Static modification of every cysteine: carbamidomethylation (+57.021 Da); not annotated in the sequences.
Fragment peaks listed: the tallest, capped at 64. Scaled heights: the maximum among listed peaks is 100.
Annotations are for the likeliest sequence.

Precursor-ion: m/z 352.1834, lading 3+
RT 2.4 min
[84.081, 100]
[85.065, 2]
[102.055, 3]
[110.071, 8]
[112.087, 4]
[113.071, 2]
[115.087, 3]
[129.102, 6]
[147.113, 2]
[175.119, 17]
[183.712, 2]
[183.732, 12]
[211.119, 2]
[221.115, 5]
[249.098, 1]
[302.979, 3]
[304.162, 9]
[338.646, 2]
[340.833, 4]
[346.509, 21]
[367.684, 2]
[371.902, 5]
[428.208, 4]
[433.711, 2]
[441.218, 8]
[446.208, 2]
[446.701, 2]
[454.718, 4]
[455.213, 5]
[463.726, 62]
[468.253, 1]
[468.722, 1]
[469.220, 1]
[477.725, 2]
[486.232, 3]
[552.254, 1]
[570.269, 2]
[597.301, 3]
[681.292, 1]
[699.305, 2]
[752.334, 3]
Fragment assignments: 175.12 -> y1 +R, 304.16 -> y2 +E, 441.22 -> y3 +H, 221.12 -> y3(2+), 570.27 -> y4 +E, 699.31 -> y5 +E, 428.21 -> y6(2+) +R, 463.73 -> y7(2+) +A, 552.25 -> y4-18, 681.29 -> y5-18, 454.72 -> y7-18(2+), 455.21 -> y7-17(2+), 468.25 -> b4-17, 597.30 -> b5-17, 367.68 -> b6-17(2+), 346.51 -> prec-17(3+), 486.23 -> internal-AREE, 84.08 -> imm K-17, 102.06 -> imm E, 110.07 -> imm H, 112.09 -> imm R-17
Proposed sequence: KAREEHER (prob. 99%)
Mods: none | Formula: C42H71N17O15 | Theoretical neutral mass: 1053.5316 Da | Explained intensity: 81% | Source protein: Hsc70-interacting protein (ST13, P50502) | Residues: 256-263 | Protein's organism: Homo sapiens | Order not shown by the fragments: none

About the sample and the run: Taxon: Homo sapiens. Sample conditions: material: high-grade serous ovarian tumour tissue; clinical group: high-grade serous ovarian cancer. The enzyme used for digestion was trypsin. The spectra were recorded with HCD fragmentation.